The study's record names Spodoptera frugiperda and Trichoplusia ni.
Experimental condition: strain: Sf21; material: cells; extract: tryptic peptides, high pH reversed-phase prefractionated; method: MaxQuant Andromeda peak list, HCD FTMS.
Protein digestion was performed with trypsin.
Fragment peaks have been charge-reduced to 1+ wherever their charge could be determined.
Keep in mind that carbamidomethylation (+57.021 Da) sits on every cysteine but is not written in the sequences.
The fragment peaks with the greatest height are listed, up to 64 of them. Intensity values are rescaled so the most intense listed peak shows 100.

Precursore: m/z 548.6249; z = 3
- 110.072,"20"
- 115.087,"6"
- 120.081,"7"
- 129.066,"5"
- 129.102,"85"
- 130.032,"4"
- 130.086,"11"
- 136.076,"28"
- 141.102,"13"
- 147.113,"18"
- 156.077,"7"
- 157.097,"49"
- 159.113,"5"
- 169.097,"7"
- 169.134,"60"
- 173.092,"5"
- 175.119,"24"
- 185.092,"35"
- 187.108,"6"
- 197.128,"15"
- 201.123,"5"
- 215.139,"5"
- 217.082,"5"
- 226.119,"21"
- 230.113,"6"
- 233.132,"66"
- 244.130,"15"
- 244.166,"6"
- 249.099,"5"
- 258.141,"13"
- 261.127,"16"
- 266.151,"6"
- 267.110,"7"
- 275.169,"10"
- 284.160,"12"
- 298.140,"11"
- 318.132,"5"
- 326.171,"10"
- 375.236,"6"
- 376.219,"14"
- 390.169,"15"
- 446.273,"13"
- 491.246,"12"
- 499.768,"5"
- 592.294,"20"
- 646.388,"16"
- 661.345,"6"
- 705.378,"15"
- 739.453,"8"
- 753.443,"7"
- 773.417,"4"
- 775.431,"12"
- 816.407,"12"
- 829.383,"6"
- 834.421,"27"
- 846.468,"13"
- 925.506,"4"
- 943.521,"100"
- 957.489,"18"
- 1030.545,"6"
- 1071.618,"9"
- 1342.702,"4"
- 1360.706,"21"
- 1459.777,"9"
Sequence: SPVSSDKPAEVTAVTR (secure, 99%)
Modifications: none | Molecular formula: C69H118N20O26 | Theoretical neutral mass: 1642.8526 Da | Mass error: +0.2 ppm | Intensity explained: 34% | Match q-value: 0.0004 | Precursor neutral mass: 1642.853 Da | Stretches of unproven order: S1-P2, S4-D6, V11-T12, V14-T15
Explained peaks: y1 at 175.119 | y3 at 375.236 | y4 at 446.273 | y6 at 646.388 | y7 at 775.431 | y8 at 846.468 | y9 at 943.521 | y10 at 1071.618 | y13 at 1360.706 | y14 at 1459.777 | b2 at 185.092 | b3 at 284.160 | y9-H2O at 925.506 | y13-H2O at 1342.702 | b3-H2O at 266.151 | a2 at 157.097 | int. PAE at 298.140